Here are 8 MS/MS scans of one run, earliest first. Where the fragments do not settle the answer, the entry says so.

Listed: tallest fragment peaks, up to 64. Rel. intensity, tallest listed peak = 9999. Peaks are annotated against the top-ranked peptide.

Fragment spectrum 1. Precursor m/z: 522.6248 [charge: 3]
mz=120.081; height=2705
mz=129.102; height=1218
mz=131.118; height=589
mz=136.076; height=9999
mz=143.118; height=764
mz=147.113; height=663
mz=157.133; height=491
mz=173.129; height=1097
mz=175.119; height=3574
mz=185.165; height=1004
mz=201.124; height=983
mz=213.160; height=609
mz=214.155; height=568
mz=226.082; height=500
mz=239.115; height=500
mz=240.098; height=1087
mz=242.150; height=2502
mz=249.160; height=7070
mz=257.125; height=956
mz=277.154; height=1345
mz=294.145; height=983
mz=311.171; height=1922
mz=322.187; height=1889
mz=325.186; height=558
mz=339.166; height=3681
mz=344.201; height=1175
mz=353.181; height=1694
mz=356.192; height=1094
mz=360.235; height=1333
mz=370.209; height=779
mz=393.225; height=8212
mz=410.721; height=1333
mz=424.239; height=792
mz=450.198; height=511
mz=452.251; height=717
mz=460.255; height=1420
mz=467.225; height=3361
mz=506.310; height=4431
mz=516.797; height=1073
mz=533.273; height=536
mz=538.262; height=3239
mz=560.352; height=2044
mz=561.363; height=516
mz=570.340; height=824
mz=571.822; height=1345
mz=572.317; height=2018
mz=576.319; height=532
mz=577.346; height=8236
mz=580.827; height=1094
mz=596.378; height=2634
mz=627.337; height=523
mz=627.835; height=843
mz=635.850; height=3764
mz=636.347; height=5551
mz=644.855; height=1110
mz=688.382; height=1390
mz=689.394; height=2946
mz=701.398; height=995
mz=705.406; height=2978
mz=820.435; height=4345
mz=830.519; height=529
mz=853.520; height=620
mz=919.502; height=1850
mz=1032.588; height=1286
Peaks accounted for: 175.119 (y1), 360.235 (y3), 560.352 (y5), 689.394 (y6), 820.435 (y7), 410.721 (y7(2+)), 919.502 (y8), 460.255 (y8(2+)), 1032.588 (y9), 516.797 (y9(2+)), 580.827 (y10(2+)), 644.855 (y11(2+)), 701.398 (y12(2+)), 277.154 (b2), 533.273 (b4), 571.822 (y10-H2O(2+)), 572.317 (y10-NH3(2+)), 635.850 (y11-H2O(2+)), 636.347 (y11-NH3(2+)), 249.160 (a2), 173.129 (internal SL-CO), 185.165 (internal LV-CO), 201.124 (internal SL), 213.160 (internal LV), 214.155 (internal LQ-CO), 242.150 (internal LQ), 257.125 (internal QQ), 344.201 (internal LVM), 370.209 (internal LQQ), 136.076 (immonium Y)
Ranking: {"YLQQLVMESLGKR as its M+1 isotope": 0.99}
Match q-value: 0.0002

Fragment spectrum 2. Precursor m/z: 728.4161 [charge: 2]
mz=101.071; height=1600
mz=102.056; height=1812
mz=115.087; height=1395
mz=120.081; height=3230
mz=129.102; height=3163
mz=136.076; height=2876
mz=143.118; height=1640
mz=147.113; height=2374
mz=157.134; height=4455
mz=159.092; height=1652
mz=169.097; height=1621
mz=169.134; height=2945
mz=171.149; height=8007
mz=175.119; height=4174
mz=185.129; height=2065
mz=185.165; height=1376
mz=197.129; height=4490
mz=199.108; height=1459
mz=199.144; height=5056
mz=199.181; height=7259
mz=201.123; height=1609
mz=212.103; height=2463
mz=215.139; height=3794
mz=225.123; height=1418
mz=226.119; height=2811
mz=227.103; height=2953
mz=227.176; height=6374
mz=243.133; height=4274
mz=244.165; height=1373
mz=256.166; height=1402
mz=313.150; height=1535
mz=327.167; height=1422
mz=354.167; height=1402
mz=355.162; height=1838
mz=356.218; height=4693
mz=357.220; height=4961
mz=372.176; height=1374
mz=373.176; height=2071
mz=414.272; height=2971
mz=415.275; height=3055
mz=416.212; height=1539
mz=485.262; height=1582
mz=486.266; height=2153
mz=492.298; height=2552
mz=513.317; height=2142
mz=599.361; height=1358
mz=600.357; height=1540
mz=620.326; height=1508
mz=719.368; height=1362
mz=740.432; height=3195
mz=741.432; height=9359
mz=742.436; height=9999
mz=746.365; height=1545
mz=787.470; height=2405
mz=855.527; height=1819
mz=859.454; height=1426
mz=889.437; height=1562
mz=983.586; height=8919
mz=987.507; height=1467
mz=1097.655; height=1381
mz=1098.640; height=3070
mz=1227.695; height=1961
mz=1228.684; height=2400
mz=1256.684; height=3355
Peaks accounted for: 175.119 (y1), 787.470 (y7), 983.586 (y9), 492.298 (y9(2+)), 1256.684 (y12), 199.144 (b2), 256.166 (b3), 171.149 (a2)
Ranking: {"VVGTDPVTDLALVR as its M+1 isotope": 0.80, "none of these": 0.20}

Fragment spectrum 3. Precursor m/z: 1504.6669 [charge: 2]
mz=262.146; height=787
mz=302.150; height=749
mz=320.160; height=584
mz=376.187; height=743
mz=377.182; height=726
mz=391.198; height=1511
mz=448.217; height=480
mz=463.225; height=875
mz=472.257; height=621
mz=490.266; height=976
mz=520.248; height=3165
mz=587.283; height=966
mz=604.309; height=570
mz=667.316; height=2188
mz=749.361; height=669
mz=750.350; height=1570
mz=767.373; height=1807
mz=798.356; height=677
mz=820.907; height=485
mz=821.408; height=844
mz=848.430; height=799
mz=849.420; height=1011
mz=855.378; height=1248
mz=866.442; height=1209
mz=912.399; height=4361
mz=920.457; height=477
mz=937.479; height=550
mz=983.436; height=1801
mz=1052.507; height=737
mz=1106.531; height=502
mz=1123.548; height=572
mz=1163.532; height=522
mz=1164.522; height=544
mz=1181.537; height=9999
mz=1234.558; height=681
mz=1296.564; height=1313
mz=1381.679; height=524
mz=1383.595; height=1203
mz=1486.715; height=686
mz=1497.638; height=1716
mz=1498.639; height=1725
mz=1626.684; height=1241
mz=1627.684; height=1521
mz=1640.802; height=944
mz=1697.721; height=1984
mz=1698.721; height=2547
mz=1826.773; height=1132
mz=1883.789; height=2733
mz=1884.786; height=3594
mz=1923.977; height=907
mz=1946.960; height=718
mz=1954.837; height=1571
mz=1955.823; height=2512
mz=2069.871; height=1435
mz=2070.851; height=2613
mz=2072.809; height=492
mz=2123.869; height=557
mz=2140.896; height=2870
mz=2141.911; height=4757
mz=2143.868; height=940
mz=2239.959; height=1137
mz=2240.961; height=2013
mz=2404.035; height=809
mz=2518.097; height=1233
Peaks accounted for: 463.225 (y4), 520.248 (y5), 667.316 (y6), 798.356 (y7), 855.378 (y8), 912.399 (y9), 983.436 (y10), 1181.537 (y12), 1296.564 (y13), 1383.595 (y14), 1497.638 (y15), 1626.684 (y16), 1697.721 (y17), 1826.773 (y18), 1883.789 (y19), 1954.837 (y20), 2140.896 (y22), 2239.959 (y23), 320.160 (b3), 391.198 (b4), 490.266 (b5), 604.309 (b6), 767.373 (b7), 866.442 (b8), 937.479 (b9), 1052.507 (b10), 1123.548 (b11), 1164.522 (y12-NH3), 2123.869 (y22-NH3), 302.150 (b3-H2O), 472.257 (b5-H2O), 587.283 (b6-NH3), 749.361 (b7-H2O), 750.350 (b7-NH3), 848.430 (b8-H2O), 849.420 (b8-NH3), 920.457 (b9-NH3), 1163.532 (b12-NH3), 377.182 (internal VNY), 448.217 (internal AVNY), 1498.639 (y15 13C), 1627.684 (y16 13C), 1698.721 (y17 13C), 1884.786 (y19 13C), 2141.911 (y22 13C), 2240.961 (y23 13C)
Ranking: {"FTAAVNYVADAGEAENSDPTAGGMFGSNSR as its M+2 isotope": 0.99}
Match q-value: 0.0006

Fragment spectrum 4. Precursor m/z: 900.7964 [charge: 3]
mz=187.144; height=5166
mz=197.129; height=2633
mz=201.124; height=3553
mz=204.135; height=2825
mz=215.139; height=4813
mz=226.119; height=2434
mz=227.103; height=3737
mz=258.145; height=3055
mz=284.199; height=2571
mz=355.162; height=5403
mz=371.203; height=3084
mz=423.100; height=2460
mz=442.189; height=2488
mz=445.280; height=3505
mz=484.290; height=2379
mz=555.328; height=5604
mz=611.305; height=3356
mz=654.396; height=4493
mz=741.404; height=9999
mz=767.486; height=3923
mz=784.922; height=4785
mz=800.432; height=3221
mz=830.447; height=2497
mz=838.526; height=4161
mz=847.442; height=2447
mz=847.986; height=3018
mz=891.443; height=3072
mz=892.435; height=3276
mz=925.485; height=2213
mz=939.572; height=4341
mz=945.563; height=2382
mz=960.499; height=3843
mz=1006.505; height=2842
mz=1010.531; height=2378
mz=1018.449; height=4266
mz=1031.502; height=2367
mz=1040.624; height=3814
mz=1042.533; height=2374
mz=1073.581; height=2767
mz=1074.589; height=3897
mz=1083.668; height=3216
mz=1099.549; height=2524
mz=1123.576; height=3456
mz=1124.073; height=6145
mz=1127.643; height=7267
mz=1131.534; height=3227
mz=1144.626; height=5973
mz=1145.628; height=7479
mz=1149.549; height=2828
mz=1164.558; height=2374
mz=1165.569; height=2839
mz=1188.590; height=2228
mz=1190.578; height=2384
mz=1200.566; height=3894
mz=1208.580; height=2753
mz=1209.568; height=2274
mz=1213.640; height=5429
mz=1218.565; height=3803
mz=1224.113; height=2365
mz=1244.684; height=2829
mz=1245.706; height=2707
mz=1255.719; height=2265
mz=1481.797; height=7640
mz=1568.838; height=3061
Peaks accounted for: 371.203 (y3), 484.290 (y4), 555.328 (y5), 654.396 (y6), 767.486 (y7), 838.526 (y8), 939.572 (y9), 1040.624 (y10), 1127.643 (y11), 1255.719 (y12), 1481.797 (y14), 741.404 (y14(2+)), 1568.838 (y15), 784.922 (y15(2+)), 1006.505 (y19(2+)), 1099.549 (y21(2+)), 1208.580 (y23(2+)), 284.199 (b3), 1018.449 (b10), 1131.534 (b11), 1218.565 (b12), 1200.566 (b12-H2O), 1190.578 (a12), 258.145 (internal GLS), 355.162 (internal PEQ)
Ranking: {"IGLSMDASDQLSPEQSTTALVALHSK as its M+1 isotope": 0.99}
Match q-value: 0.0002

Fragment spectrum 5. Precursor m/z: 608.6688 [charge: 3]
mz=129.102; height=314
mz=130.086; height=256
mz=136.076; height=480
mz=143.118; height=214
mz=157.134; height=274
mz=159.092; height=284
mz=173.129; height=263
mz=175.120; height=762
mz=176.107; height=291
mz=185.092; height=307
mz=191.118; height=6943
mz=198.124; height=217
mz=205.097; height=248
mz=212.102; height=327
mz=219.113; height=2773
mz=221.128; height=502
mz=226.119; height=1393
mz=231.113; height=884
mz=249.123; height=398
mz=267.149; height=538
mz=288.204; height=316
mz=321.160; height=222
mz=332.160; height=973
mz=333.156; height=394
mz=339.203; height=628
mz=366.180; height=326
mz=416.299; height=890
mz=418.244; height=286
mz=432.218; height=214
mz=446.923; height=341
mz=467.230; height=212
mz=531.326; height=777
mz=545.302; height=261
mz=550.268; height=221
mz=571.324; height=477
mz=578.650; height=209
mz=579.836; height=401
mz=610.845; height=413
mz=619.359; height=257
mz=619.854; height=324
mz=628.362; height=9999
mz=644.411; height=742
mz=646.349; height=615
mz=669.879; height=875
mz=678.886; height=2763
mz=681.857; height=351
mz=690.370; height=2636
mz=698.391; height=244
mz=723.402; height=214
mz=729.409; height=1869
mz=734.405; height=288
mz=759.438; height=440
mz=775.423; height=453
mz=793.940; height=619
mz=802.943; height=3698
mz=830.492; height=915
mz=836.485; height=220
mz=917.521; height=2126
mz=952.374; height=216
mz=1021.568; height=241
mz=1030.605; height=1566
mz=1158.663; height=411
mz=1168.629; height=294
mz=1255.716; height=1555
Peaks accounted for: 175.120 (y1), 288.204 (y2), 416.299 (y3), 531.326 (y4), 644.411 (y5), 830.492 (y6), 917.521 (y7), 1030.605 (y8), 1158.663 (y9), 579.836 (y9(2+)), 1255.716 (y10), 628.362 (y10(2+)), 678.886 (y11(2+)), 729.409 (y12(2+)), 802.943 (y13(2+)), 219.113 (b2), 366.180 (b3), 467.230 (b4), 571.324 (y9-NH3(2+)), 619.359 (y10-H2O(2+)), 619.854 (y10-NH3(2+)), 669.879 (y11-H2O(2+)), 793.940 (y13-H2O(2+)), 550.268 (b5-H2O), 191.118 (a2), 198.124 (internal PQ-CO), 221.128 (internal FT-CO), 226.119 (internal PQ), 231.113 (internal FT-H2O), 249.123 (internal FT), 339.203 (internal PQL), 159.092 (immonium W)
Ranking: {"AFFTTPQLSWIDKLR as its M+1 isotope": 0.99}
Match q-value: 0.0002

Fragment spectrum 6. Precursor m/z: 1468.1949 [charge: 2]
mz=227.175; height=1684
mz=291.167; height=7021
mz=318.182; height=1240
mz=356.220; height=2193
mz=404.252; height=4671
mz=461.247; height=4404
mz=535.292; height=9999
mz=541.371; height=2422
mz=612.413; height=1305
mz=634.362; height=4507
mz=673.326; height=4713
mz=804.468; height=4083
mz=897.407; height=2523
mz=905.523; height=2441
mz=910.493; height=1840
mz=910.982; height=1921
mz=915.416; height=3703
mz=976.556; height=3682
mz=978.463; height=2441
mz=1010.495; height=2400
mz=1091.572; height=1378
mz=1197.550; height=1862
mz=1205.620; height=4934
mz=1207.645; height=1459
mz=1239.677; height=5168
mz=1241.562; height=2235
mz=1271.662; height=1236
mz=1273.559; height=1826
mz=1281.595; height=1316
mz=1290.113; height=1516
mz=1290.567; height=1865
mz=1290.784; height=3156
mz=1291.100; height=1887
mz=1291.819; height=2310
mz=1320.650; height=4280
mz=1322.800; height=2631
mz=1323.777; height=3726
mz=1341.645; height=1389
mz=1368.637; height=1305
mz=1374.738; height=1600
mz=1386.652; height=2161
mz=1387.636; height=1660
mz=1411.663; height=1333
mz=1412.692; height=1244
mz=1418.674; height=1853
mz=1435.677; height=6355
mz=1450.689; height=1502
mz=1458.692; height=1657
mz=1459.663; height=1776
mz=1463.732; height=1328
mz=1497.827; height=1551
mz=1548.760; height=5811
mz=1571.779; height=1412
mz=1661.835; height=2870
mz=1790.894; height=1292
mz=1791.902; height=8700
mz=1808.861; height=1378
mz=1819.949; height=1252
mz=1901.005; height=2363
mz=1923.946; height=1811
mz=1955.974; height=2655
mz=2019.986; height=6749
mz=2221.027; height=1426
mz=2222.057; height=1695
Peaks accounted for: 291.167 (y3), 404.252 (y4), 535.292 (y5), 634.362 (y6), 804.468 (y8), 905.523 (y9), 976.556 (y10), 1091.572 (y11), 1205.620 (y13), 1320.650 (y14), 1435.677 (y15), 1548.760 (y16), 1661.835 (y17), 1808.861 (y18), 2019.986 (y20), 1010.495 (y20(2+)), 2221.027 (y23), 1290.113 (y26(2+)), 227.175 (b2), 356.220 (b3), 915.416 (b9), 1273.559 (b12), 1386.652 (b13), 1418.674 (y15-NH3), 1790.894 (y18-H2O), 1955.974 (y20-CH4SO), 1281.595 (y26-NH3(2+)), 897.407 (b9-H2O), 1368.637 (b13-H2O), 1458.692 (prec-H2O(2+)), 1791.902 (y18-H2O 13C)
Ranking: {"ILEWGDGGSPNM[+15.9949]ILDDGGDATGLVMLGSK as its M+1 isotope": 0.90, "ILEWGDGGSP[+15.9949]NMILDDGGDATGLVMLGSK as its M+1 isotope": 0.05}
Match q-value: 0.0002

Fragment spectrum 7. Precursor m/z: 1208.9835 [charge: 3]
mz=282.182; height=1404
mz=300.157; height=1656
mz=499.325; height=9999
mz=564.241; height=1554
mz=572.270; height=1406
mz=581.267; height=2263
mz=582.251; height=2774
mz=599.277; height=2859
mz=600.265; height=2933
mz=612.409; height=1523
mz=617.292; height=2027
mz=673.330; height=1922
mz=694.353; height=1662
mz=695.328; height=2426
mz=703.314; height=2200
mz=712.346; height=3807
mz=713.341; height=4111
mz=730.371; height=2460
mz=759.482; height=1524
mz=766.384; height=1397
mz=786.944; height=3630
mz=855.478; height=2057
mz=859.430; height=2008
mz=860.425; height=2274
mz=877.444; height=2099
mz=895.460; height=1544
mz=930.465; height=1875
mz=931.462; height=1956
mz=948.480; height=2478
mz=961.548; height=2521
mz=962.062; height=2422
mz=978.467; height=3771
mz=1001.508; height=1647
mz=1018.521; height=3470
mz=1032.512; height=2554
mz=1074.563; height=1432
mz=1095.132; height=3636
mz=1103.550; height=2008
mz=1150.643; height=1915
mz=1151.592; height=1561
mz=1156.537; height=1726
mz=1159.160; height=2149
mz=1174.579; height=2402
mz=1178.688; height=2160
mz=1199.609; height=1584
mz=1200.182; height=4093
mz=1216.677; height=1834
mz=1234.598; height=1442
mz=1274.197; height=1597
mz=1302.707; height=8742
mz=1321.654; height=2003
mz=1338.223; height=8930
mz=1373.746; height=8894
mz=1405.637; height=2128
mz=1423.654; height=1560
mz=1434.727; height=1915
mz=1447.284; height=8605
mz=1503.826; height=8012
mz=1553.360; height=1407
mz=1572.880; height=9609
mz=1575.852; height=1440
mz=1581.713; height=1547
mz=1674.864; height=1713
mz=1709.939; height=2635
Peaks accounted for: 499.325 (y5), 612.409 (y6), 759.482 (y7), 1572.880 (y16), 786.944 (y16(2+)), 1709.939 (y17), 855.478 (y17(2+)), 961.548 (y19(2+)), 1095.132 (y22(2+)), 1159.160 (y23(2+)), 1216.677 (y24(2+)), 1274.197 (y25(2+)), 1302.707 (y26(2+)), 1338.223 (y27(2+)), 1373.746 (y28(2+)), 1447.284 (y29(2+)), 1503.826 (y30(2+)), 1553.360 (y31(2+)), 617.292 (b7), 730.371 (b8), 877.444 (b9), 948.480 (b10), 1151.592 (b24(2+)), 1150.643 (y23-NH3(2+)), 599.277 (b7-H2O), 600.265 (b7-NH3), 713.341 (b8-NH3), 859.430 (b9-H2O), 860.425 (b9-NH3), 930.465 (b10-H2O), 931.462 (b10-NH3), 1001.508 (b11-H2O), 282.182 (internal LPA)
Ranking: {"GSTANSVLFAAGDDQPAVLVHPPGAAYSAVFLPALAK as its M+2 isotope": 0.90}
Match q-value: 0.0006

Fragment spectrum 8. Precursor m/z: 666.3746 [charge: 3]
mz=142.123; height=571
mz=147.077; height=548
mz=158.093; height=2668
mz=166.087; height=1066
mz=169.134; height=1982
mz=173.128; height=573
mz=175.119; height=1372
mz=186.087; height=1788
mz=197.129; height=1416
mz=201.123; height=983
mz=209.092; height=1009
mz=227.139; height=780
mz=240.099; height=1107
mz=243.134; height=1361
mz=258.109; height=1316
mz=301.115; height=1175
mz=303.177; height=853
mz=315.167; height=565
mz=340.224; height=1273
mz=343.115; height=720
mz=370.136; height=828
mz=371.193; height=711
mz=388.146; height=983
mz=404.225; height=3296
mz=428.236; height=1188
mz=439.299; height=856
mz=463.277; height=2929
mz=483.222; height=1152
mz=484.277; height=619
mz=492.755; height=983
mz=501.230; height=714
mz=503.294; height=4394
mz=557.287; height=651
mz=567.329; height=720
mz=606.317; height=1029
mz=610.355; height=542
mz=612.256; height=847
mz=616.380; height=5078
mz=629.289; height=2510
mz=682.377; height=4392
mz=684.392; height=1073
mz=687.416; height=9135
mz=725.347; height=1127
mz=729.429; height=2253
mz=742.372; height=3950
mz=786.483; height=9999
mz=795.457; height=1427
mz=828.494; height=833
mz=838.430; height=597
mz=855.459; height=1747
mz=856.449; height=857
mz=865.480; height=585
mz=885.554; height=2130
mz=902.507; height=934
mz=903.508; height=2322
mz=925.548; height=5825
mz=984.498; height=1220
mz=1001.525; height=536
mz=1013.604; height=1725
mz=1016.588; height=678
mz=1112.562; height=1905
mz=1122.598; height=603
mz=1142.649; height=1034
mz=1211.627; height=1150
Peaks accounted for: 175.119 (y1), 303.177 (y2), 404.225 (y3), 503.294 (y4), 616.380 (y5), 687.416 (y6), 786.483 (y7), 885.554 (y8), 1013.604 (y9), 1142.649 (y10), 186.087 (b2), 301.115 (b3), 388.146 (b4), 501.230 (b5), 629.289 (b6), 742.372 (b7), 855.459 (b8), 984.498 (b9), 1112.562 (b10), 1211.627 (b11), 370.136 (b4-H2O), 483.222 (b5-H2O), 612.256 (b6-NH3), 725.347 (b7-NH3), 838.430 (b8-NH3), 158.093 (a2), 173.128 (internal SL-CO), 201.123 (internal SL), 240.099 (internal EQ-H2O), 243.134 (internal LE), 258.109 (internal EQ), 371.193 (internal LEQ), 484.277 (internal QLLE)
Ranking: {"[+57.0215]-GADSLQLLEQVVALVTQR": 0.25, "GAD[+57.0215]SLQLLEQVVALVTQR": 0.05, "none of these": 0.70}

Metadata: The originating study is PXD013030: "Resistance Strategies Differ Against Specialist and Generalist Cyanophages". Enzyme: trypsin. Spectra from Q Exactive, fragmentation method HCD.